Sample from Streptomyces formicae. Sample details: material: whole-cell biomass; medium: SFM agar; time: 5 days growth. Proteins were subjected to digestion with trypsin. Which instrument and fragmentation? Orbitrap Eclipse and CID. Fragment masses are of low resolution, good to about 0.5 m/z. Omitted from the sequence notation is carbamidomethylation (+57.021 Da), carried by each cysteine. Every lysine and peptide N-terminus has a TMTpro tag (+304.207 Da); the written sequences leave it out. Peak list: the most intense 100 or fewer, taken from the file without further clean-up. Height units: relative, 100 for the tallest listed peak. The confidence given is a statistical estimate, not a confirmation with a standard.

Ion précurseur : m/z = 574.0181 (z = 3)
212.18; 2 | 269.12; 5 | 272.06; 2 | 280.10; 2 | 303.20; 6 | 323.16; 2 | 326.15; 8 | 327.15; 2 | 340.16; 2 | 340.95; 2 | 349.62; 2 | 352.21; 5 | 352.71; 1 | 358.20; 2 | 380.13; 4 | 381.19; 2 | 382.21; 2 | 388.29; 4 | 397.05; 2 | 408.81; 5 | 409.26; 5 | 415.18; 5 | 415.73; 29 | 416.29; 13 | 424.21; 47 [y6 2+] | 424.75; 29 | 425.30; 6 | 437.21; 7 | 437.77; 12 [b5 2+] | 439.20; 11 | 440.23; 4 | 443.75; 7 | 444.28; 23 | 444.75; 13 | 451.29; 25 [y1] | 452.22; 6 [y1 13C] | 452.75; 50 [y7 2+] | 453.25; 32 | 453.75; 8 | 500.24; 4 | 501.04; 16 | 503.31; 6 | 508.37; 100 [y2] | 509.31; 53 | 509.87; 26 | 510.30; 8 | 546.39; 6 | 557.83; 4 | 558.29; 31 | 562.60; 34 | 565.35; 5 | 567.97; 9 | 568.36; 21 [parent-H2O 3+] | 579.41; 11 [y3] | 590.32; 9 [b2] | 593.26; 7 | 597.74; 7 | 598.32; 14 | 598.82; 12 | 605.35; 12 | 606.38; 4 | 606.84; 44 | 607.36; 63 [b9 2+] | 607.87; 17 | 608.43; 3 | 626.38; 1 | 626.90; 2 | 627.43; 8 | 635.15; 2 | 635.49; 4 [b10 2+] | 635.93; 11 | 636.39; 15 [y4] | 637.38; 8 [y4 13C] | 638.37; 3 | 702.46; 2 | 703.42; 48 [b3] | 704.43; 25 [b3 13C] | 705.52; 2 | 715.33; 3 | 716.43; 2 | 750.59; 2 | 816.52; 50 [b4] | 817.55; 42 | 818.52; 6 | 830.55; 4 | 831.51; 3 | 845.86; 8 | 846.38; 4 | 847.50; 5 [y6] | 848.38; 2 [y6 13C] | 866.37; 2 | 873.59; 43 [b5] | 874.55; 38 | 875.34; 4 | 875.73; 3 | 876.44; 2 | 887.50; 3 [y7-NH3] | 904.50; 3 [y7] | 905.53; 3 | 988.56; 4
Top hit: WVILGPNGAGK
Confidence in the match: 99%
Competing matches: n/a
Modified residues: only the fixed ones
Chemical formula: C68[13C]14H132N16[15N]4O19
Error: -0.2 ppm
Intensity explained: 43%
Cleavages seen: 8 of 10
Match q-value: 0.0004
Measured neutral mass: 1719.032 Da